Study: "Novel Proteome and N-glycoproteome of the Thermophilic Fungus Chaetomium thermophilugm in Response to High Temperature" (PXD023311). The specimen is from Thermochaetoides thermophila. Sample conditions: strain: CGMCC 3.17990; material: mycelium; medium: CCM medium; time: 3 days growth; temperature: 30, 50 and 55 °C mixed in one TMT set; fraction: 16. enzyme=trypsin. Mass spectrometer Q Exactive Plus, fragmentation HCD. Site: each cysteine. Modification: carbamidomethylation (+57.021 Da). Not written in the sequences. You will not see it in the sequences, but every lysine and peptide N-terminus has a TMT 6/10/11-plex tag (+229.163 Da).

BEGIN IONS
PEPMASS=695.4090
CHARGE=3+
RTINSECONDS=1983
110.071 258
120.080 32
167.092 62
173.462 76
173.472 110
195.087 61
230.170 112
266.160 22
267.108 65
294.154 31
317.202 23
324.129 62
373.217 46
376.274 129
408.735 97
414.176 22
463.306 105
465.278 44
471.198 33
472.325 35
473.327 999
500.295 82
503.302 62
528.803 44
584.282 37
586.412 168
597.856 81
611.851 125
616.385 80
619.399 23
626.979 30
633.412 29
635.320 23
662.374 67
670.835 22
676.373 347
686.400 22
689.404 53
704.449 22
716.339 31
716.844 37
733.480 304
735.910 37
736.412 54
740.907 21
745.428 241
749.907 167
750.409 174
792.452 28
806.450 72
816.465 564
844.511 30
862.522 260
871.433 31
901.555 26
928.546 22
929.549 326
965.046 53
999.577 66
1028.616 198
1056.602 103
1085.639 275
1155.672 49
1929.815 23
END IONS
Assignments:
  376.274 y1 +K
  473.327 y2 +P
  586.412 y3 +L
  733.480 y4 +F
  862.522 y5 +E
  999.577 y6 +H
  500.295 y6 2+
  1056.602 y7 +G
  528.803 y7 2+
  1155.672 y8 +V
  317.202 b1 +S
  503.302 b3 +SV
  616.385 b4 +L
  745.428 b5 +E
  816.465 b6 +A
  929.549 b7 +I
  1028.616 b8 +V
  1085.639 b9 +G
  611.851 b10 2+ +H
  676.373 b11 2+ +E
  749.907 b12 2+ +F
  806.450 b13 2+ +L
  844.511 y5-H2O
  740.907 b12-H2O 2+
  901.555 a7
  689.404 prec-H2O 3+
  167.092 GH-CO internal
  195.087 GH internal
  267.108 HE internal
  294.154 VGH internal
  324.129 GHE internal
  414.176 HEF internal
  471.198 GHEF internal
  110.071 immonium H
  120.080 immonium F
  230.170 whole tag
  750.409 b12 2+ 13C
Ranked matches:
1) SSVLEAIVGHEFLPK 0.99
Chemical formula: C91[13C]8H160N20[15N]2O26
Intensity explained: 83%
Cleavages seen: 13 of 14
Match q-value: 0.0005